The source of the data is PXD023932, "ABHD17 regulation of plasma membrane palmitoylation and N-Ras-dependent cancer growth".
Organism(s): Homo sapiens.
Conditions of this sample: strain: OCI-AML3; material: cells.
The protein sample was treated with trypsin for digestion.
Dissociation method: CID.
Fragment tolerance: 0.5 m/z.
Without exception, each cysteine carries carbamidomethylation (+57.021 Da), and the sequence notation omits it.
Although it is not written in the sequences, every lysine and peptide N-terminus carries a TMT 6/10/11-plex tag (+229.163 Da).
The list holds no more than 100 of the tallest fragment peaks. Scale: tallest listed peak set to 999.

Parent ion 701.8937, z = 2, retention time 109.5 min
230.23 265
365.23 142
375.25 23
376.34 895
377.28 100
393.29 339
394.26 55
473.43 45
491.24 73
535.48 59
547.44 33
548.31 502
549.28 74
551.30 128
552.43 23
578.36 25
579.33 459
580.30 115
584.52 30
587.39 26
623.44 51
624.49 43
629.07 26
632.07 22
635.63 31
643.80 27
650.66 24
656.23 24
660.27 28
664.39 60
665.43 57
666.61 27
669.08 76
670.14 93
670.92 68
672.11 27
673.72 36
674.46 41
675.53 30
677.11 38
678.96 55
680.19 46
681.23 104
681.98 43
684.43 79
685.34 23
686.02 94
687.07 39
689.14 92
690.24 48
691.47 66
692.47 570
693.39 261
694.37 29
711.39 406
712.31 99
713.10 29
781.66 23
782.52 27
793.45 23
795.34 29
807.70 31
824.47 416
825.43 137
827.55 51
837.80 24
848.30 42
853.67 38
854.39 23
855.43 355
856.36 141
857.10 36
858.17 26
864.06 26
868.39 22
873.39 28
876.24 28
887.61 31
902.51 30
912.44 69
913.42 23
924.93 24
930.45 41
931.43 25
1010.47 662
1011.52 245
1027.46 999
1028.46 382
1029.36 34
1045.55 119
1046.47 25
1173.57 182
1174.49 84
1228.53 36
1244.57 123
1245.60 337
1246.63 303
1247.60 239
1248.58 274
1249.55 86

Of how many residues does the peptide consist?
7 residues.

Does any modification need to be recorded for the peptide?
No modification to report.

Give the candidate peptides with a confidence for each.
{"YWLYGDK": "almost certain, 99%"}

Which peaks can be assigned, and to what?
b6: 1027.46
y1: 376.34
y6: 1010.47
b3: 692.47
y3: 548.31
b2: 579.33
y5: 824.47
y4: 711.39
b6 iso1: 1028.46
b4: 855.43
b1: 393.29
b3 iso1: 693.39
y6 iso1: 1011.52
a1: 365.23
b4 iso1: 856.36
y5 iso1: 825.43
a2: 551.30
b2 iso1: 580.30
y1 iso1: 377.28
y4 iso1: 712.31
y3 iso1: 549.28
y2: 491.24
b5: 912.44
a3: 664.39
b1 iso1: 394.26
b3-H2O: 674.46
b5 iso1: 913.42

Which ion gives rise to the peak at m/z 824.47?
The m/z 824.47 peak is y5, meaning the last 5 residues (LYGDK), charge 1+.

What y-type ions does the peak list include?
y1, y2, y3, y4, y5 and y6.

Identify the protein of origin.
Palmitoyltransferase ZDHHC6 (ZDHHC6, Q9H6R6), residues 365 to 371.